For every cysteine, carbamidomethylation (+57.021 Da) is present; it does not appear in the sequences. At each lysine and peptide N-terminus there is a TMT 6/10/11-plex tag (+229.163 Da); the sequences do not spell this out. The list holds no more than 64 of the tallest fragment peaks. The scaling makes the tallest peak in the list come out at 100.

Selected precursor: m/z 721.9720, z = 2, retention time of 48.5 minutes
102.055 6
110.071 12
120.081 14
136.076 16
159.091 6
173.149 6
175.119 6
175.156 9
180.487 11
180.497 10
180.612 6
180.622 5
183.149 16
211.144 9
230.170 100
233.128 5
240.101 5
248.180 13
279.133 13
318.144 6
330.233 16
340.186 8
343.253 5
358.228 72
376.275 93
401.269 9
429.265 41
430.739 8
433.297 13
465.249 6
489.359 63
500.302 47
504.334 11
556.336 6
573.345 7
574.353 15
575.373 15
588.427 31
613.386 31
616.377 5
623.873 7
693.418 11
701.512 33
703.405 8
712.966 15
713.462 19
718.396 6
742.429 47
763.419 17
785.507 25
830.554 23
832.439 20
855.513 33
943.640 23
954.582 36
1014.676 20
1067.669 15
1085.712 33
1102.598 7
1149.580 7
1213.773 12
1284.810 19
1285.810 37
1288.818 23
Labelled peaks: y1 376.28; y2 489.36; y3 588.43; y4 701.51; y5 830.55; y6 943.64; y7 1014.68; y8 1085.71; b1 358.23; b2 429.27; b3 500.30; b4 613.39; b5 742.43; b6 855.51; b7 954.58; b8 1067.67; a1 330.23; a2 401.27; precursor-H2O^2+ 712.97; precursor-NH3^2+ 713.46; imm(E) 102.06; cleaved tag 230.17
ID: QAALELVLK
Match probability: 99%
Modifications: only the fixed ones; Molecular formula: C61[13C]8H121N13[15N]2O17; Calculated mass: 1441.9274 Da; Share of listed intensity explained: 63%; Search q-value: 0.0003; Taxon: Oceanidesulfovibrio marinus; Cleavage: one end was not made by the enzyme; Order not shown by the fragments: none

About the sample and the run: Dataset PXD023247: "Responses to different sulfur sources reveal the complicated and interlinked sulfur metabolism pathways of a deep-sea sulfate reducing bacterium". Sample from Oceanidesulfovibrio marinus. Sample conditions: run type: fraction series; strain: CS1; material: cells. Digestion protease: trypsin. Spectra were recorded on Q Exactive Plus using HCD fragmentation.